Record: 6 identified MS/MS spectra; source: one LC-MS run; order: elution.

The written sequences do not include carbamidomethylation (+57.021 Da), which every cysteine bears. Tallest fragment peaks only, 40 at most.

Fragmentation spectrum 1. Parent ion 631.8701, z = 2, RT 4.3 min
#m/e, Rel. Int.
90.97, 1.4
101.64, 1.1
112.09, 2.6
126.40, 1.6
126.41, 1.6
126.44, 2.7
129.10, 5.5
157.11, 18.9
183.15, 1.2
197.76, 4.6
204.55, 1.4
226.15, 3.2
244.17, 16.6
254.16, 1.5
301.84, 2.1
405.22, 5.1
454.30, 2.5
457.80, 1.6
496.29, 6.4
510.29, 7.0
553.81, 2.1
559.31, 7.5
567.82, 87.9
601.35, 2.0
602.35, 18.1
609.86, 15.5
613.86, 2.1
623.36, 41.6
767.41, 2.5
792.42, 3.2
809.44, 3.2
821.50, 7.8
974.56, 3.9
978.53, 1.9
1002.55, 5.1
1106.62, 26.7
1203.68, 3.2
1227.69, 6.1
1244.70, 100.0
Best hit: RPSTPGGRPIPK
Match probability: 0.90
Elemental formula: C55H95N19O15
What each peak is:
244.17,y2
454.30,y4
821.50,y8
1106.62,y11
553.81,y11++
254.16,b2
809.44,b8
405.22,b8++
510.29,b10++
129.10,y1-H2O
226.15,y2-H2O
792.42,b8-NH3
1002.55,b10-NH3
623.36,precursor-NH3++
112.09,immonium R-NH3

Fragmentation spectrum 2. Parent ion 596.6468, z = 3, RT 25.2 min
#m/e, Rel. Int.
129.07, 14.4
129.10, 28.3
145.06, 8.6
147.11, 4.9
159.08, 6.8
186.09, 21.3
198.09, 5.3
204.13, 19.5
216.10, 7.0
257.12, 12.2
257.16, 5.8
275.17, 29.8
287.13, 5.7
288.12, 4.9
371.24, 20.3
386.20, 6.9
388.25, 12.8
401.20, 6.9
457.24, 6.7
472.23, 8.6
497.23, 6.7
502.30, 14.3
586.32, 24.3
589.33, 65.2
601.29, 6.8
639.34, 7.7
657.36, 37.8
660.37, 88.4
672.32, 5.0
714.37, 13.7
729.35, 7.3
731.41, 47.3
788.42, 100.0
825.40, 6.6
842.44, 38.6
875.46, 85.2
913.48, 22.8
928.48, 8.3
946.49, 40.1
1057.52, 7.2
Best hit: GKASELAGQASGAASNIAGK
Match probability: 0.99
Elemental formula: C73H126N24O28
What each peak is:
147.11,y1
204.13,y2
275.17,y3
388.25,y4
502.30,y5
589.33,y6
660.37,y7
731.41,y8
788.42,y9
875.46,y10
946.49,y11
257.16,b3
586.32,b6
657.36,b7
714.37,b8
842.44,b9
913.48,b10
457.24,b10++
1057.52,b12
129.10,y1-H2O
386.20,y9-NH3++
928.48,y11-H2O
639.34,b7-H2O
825.40,b9-NH3
129.07,internal AG
145.06,internal SG
159.08,internal AS
186.09,internal GQ
198.09,internal ASG-H2O
216.10,internal ASG
257.12,internal AGQ
287.13,internal QAS
288.12,internal ASE
401.20,internal ASEL

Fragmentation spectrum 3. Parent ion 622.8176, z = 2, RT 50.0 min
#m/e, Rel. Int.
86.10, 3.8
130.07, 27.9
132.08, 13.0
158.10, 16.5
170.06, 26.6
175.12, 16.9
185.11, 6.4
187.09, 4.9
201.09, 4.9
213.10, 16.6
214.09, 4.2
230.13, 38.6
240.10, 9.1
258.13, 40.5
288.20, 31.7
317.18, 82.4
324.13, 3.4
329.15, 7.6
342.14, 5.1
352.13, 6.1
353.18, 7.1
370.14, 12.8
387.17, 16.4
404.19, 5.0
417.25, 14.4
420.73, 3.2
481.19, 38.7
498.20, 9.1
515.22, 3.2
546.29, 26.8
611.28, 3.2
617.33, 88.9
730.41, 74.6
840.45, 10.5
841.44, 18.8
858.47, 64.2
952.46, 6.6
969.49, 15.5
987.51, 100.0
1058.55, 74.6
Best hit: WAEQLAEEIR
Match probability: 0.99
Elemental formula: C55H85N15O18
What each peak is:
175.12,y1
288.20,y2
417.25,y3
546.29,y4
617.33,y5
730.41,y6
858.47,y7
987.51,y8
1058.55,y9
258.13,b2
387.17,b3
515.22,b4
840.45,y7-H2O
841.44,y7-NH3
420.73,y7-H2O++
969.49,y8-H2O
498.20,b4-NH3
611.28,b5-NH3
230.13,a2
201.09,internal AE
329.15,internal AEQ
86.10,immonium L/I

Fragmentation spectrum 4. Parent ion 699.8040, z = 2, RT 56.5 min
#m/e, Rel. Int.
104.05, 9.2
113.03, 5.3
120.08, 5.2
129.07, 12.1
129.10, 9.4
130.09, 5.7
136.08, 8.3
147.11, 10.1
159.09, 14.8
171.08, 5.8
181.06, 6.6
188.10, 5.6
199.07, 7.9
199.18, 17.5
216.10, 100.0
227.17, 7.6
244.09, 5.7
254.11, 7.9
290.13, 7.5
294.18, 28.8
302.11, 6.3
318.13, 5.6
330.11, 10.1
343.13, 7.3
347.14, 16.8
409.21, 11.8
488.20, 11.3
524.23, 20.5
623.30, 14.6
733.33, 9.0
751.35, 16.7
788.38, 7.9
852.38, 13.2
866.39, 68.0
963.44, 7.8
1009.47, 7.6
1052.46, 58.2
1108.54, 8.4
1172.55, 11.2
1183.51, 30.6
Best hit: TNMWDQVDDFK
Match probability: 0.99
Elemental formula: C61H87N15O21S
What each peak is:
147.11,y1
294.18,y2
409.21,y3
524.23,y4
623.30,y5
866.39,y7
1052.46,y8
1183.51,y9
216.10,b2
347.14,b3
129.10,y1-H2O
130.09,y1-NH3
199.07,b2-NH3
330.11,b3-NH3
188.10,a2
244.09,internal DQ
290.13,internal MW-CO
302.11,internal WD
318.13,internal MW
104.05,immonium M
120.08,immonium F
159.09,immonium W

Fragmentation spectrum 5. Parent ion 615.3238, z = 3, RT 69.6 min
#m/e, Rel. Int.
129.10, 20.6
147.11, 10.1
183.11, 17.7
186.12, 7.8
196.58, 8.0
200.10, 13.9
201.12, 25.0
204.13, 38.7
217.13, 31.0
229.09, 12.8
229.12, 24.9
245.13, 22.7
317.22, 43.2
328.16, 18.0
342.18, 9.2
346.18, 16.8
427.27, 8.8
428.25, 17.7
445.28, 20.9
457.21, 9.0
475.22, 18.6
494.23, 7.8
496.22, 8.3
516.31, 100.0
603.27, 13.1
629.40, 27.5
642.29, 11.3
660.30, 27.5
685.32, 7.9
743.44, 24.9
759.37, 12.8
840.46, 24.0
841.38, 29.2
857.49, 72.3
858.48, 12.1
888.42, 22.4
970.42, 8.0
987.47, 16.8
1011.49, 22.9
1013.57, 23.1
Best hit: LDPFTEQGVNNLAQLGK
Match probability: 0.99
Elemental formula: C81H130N22O27
What each peak is:
147.11,y1
204.13,y2
317.22,y3
445.28,y4
516.31,y5
629.40,y6
743.44,y7
857.49,y8
1013.57,y10
229.12,b2
888.42,b8
987.47,b9
186.12,y2-H2O
427.27,y4-H2O
428.25,y4-NH3
840.46,y8-NH3
685.32,b6-H2O
201.12,a2
200.10,internal AQ
217.13,internal PF-CO
229.09,internal NN
245.13,internal PF
328.16,internal VNN
342.18,internal NNL
346.18,internal PFT
475.22,internal PFTE
660.30,internal PFTEQG

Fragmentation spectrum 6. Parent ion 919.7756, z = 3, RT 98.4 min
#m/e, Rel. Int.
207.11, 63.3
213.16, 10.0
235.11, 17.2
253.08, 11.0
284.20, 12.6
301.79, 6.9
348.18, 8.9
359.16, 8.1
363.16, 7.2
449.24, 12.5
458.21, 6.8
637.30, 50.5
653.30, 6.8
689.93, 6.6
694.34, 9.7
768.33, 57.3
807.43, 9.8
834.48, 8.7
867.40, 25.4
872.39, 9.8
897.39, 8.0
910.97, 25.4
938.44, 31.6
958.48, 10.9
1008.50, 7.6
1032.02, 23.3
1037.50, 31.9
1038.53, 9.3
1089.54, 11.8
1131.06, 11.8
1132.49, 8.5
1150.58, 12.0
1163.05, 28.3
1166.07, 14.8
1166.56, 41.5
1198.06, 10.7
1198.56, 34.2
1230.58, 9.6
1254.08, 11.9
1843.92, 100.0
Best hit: SFQAM(+15.99)DFAPRPEDVIVAVMGMTGSGK
Match probability: 0.90
Elemental formula: C119H189N31O38S3
What each peak is:
348.18,y4
449.24,y5
637.30,y7
768.33,y8
867.40,y9
938.44,y10
1037.50,y11
1150.58,y12
1843.92,y18
1198.06,y23++
235.11,b2
363.16,b3
1166.07,y23-CH4SO++
207.11,a2
213.16,internal VI
284.20,internal IVA
694.34,internal PRPEDV

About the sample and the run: Sample organism: Sordaria macrospora. The sample: strain: R19027 (wild type); genotype: wild type; genome: PRJNA391581; material: mycelium; time: 7 days; medium: BMM liquid medium; method: trypsin digestion, pH 8. The proteins underwent trypsin digestion.